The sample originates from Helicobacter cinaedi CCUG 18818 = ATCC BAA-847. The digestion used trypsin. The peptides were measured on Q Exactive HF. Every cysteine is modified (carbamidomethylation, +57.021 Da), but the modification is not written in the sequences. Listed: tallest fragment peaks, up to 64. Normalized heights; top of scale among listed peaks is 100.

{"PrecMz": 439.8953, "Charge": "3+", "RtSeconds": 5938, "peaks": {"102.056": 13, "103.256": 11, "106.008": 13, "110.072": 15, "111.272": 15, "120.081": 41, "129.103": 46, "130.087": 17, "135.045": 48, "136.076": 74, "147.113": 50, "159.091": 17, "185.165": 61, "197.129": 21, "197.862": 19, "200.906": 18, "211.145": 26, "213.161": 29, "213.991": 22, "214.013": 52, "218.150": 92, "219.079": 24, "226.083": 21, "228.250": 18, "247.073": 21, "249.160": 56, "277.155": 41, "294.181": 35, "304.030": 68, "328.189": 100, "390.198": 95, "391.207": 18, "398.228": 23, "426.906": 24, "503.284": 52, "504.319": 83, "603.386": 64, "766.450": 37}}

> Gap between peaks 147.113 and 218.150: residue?
That is a gap of 71.037, so it matches alanine (A) (residue mass 71.037).

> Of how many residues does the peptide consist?
12 amino acid residues.

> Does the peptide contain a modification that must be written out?
No modification to report.

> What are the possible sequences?
#1 VLDMLNEIGDAK (secure)

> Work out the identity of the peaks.
imm. E = 102.056; y1-H2O = 129.103; y1-NH3 = 130.087; y1 = 147.113; a2 = 185.165; b2 = 213.161; y2 = 218.150; b3 = 328.189; y4 = 390.198; y5 = 503.284

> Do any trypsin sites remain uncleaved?
No missed sites.

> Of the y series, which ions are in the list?
y1, y2, y4 and y5.